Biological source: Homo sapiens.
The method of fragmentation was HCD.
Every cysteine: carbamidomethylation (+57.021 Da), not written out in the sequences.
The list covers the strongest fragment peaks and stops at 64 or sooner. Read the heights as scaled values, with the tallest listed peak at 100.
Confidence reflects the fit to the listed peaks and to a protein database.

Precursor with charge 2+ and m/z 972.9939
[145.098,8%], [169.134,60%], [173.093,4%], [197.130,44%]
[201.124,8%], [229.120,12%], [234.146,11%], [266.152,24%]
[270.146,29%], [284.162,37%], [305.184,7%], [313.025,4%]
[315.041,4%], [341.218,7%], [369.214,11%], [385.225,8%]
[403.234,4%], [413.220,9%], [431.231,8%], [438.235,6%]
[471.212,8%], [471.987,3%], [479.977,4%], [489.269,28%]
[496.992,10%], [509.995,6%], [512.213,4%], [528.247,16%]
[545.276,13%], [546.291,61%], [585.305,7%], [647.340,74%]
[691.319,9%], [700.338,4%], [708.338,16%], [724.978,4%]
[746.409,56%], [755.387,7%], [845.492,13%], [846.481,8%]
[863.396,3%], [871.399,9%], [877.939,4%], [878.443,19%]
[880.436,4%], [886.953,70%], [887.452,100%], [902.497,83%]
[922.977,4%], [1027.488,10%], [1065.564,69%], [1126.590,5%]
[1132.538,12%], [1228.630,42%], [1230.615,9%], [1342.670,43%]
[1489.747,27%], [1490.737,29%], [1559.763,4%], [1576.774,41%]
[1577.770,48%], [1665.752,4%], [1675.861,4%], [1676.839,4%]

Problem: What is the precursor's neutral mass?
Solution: The expression (m/z − 1.00728) × 2 evaluates to 1943.973 Da.

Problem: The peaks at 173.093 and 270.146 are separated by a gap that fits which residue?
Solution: The peaks are 97.053 apart, matching proline (P) with residue mass 97.053.

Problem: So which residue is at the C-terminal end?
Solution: That is lysine (K).

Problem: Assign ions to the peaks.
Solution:
234.146	y2 +SK
305.184	y3 +A
489.269	y5 +PS
546.291	y6 +G
647.340	y7 +T
746.409	y8 +V
902.497	y10 +GV
1065.564	y11 +Y
1228.630	y12 +Y
1342.670	y13 +N
1489.747	y14 +F
1576.774	y15 +S
886.953	y17²⁺ +PV
173.093	b2 +TA
270.146	b3 +P
369.214	b4 +V
877.939	y17-H2O²⁺
878.443	y17-NH3²⁺
438.235	b5-H2O
585.305	b6-H2O
700.338	b7-NH3
863.396	b8-NH3
145.098	a2
341.218	a4
169.134	internal PV-CO
197.130	internal PV
201.124	internal VT
266.152	internal PVS-H2O
284.162	internal PVS
431.231	internal PVSF
545.276	internal PVSFN
708.338	internal PVSFNY
887.452	y17²⁺+i
1577.770	y15+i

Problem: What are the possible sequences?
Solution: TAPVSFNYYGVVTGPSASK 0.99

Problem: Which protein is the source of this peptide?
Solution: BRO1 domain-containing protein BROX (BROX, Q5VW32), residues 13 to 31.